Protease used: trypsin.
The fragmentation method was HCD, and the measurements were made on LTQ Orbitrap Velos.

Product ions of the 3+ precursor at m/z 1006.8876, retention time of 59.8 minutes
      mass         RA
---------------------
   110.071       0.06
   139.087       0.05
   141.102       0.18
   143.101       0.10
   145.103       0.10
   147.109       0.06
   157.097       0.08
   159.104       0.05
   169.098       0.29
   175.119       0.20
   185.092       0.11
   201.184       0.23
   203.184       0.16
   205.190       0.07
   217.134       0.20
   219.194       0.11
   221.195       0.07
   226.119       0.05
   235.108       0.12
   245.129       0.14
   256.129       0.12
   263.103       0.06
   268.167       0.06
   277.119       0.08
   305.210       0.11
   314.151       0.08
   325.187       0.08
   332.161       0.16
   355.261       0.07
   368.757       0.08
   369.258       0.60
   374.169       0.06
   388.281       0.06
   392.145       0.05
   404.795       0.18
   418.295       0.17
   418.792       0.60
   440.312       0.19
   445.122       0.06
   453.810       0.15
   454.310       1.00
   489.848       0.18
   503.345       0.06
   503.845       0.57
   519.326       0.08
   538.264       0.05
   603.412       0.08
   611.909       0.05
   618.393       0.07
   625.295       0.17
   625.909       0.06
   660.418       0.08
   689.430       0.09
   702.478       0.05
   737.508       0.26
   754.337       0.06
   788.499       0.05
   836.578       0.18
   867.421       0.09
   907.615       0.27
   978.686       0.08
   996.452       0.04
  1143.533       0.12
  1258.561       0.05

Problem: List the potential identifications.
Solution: [+304.2054]-K[+304.2054]VAVPFSPAVGVDFELESFSER - firm

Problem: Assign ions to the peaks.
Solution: 141.102 int(PA-CO); 157.097 int(VG); 169.098 int(PA); 175.119 y1; 185.092 int(SP); 217.134 int(PF-CO); 235.108 int(FS); 245.129 int(PF); 256.129 int(SPA); 263.103 int(DF); 268.167 int(AVP); 277.119 int(FE); 305.210 cleaved tag; 314.151 int(PFS-H2O); 325.187 int(PAVG); 332.161 int(PFS); 369.258 b1²⁺; 374.169 y3-NH3; 392.145 int(DFE); 418.792 b2²⁺; 454.310 b3²⁺; 503.845 b4²⁺; 538.264 y4; 625.295 y5; 625.909 b6²⁺; 660.418 b7-H2O²⁺; 737.508 b1; 754.337 y6; 836.578 b2; 867.421 y7; 907.615 b3; 996.452 y8; 1143.533 y9; 1258.561 y10

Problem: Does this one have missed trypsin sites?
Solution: Missed sites: 1, after K1.

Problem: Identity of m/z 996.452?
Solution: Ion y8 is the peak at m/z 996.452: the last 8 residues (ELESFSER), charge 1+.